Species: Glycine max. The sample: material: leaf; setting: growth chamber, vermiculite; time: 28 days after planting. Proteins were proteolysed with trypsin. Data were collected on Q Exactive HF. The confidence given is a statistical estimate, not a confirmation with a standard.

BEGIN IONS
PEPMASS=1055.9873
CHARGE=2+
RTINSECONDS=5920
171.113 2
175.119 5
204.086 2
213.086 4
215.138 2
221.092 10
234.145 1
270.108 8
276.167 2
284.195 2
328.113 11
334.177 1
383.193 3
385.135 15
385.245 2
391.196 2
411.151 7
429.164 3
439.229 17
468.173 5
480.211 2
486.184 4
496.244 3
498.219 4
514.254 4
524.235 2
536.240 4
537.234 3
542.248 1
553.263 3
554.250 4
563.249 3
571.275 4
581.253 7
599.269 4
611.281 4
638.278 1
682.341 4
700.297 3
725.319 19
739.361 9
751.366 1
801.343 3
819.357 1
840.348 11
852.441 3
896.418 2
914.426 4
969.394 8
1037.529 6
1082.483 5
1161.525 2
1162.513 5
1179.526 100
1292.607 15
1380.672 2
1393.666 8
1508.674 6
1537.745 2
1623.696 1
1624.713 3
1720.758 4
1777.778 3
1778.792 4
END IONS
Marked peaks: y1 = 175.12 | internal-PD = 213.09 | internal-TL = 215.14 | b2 = 221.09 | internal-GPD = 270.11 | y2 = 276.17 | internal-PDD = 328.11 | b3 = 334.18 | internal-LGPD = 383.19 | internal-GPDD = 385.14 | b4 = 391.20 | internal-PDDT = 429.16 | y3 = 439.23 | y4-H2O = 536.24 | y4-NH3 = 537.23 | internal-PDDTL = 542.25 | y4 = 554.25 | y10-H2O++ = 581.25 | y5 = 611.28 | b7-H2O = 700.30 | y6 = 725.32 | b8-H2O = 801.34 | b8 = 819.36 | y7 = 840.35 | b9-H2O = 914.43 | y8 = 969.39 | y9 = 1082.48 | y10-H2O = 1161.53 | y10-NH3 = 1162.51 | y10 = 1179.53 | y11 = 1292.61 | y12 = 1393.67 | y13 = 1508.67 | y14 = 1623.70 | y15 = 1720.76 | y16 = 1777.78 | y16 isotope = 1778.79
Peptide candidates:
* YGLGPDDTLPLEDNGDYTR | 90%
PTMs: none; Molecular formula: C91H135N23O35; Calculated monoisotopic mass: 2109.9491 Da; Bonds covered: 17 of 18; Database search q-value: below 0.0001; Residues whose order the peaks leave open: Y1-G2
Probably co-isolated: GILTSTSADNLGQLGPYSTSK/2 at m/z 1055.54, with b2 = 171.11 | y2 = 234.15 | b3 = 284.20 | b4 = 385.25 | y6 = 682.34 | y7 = 739.36 | y8 = 852.44 | y10 = 1037.53 | y15 = 1537.75